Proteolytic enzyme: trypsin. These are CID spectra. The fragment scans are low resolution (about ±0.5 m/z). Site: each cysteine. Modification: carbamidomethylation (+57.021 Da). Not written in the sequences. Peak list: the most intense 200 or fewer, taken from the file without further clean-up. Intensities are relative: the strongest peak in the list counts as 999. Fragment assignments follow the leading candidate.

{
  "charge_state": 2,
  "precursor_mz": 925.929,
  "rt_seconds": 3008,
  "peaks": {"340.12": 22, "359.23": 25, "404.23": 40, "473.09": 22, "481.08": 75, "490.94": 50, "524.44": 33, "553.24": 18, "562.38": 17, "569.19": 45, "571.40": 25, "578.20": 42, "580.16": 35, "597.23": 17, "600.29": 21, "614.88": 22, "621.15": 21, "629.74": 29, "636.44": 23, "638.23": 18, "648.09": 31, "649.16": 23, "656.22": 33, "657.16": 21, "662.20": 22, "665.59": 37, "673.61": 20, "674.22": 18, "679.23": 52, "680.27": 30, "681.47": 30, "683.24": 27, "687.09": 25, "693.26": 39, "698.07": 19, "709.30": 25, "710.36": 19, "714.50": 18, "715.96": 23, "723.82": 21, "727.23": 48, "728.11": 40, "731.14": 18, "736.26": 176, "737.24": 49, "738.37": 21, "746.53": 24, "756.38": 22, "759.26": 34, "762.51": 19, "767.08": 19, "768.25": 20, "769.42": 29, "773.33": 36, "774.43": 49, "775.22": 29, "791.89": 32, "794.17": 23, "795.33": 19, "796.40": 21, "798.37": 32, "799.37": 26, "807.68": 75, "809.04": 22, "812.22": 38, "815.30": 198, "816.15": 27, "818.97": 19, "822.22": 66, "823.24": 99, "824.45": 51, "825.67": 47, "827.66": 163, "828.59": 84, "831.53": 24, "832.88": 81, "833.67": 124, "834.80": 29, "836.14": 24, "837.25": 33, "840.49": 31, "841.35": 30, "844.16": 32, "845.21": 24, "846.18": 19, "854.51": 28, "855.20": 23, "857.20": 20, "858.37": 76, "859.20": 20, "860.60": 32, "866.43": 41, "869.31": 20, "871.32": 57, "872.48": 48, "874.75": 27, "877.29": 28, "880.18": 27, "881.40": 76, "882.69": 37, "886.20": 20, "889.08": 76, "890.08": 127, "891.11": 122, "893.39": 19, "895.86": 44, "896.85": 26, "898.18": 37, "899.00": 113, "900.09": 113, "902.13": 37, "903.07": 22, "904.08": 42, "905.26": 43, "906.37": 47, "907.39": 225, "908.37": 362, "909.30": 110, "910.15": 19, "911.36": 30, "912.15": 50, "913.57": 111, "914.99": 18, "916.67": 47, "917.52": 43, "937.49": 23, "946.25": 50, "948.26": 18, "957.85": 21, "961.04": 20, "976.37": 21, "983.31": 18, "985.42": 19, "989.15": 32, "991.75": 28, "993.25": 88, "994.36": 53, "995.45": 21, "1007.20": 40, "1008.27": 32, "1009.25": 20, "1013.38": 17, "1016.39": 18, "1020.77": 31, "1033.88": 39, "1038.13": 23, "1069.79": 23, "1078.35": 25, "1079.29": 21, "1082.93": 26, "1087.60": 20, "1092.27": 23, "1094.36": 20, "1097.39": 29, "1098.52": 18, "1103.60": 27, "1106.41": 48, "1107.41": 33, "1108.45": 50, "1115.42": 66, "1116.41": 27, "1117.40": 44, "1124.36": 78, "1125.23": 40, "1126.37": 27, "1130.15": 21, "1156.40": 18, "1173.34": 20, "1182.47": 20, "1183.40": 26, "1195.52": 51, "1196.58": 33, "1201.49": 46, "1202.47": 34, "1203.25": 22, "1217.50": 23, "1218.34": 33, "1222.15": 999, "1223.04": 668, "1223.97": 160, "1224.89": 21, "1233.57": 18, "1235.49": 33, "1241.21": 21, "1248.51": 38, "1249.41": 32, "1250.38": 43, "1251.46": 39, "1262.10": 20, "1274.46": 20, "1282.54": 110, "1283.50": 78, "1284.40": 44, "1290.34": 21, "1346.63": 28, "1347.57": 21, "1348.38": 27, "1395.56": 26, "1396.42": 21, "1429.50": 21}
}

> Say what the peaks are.
404.23 y3
578.20 y5
679.23 y6
736.26 y7
993.25 y9
1195.52 y11
1282.54 y12
1395.56 y13
833.67 y16^2+
569.19 b7
656.22 b8
727.23 b9
858.37 b10
1115.42 b12
1106.41 y10-H2O
709.30 b9-H2O
911.36 b11-H2O
680.27 y6 isotope
737.24 y7 isotope
859.20 b10 isotope
994.36 y9 isotope
1116.41 b12 isotope
1196.58 y11 isotope
1283.50 y12 isotope
1396.42 y13 isotope

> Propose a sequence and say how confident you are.
1. AGGAQAISAMAWGTSSCPK: 99%

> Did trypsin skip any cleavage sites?
No site was missed.

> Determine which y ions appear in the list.
y3, y5, y6, y7, y9, y11, y12, y13 and y16.

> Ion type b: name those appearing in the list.
b7, b8, b9, b10 and b12.

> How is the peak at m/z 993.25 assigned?
m/z 993.25 is identified as y9, representing the last 9 residues (AWGTSSCPK), charge 1+.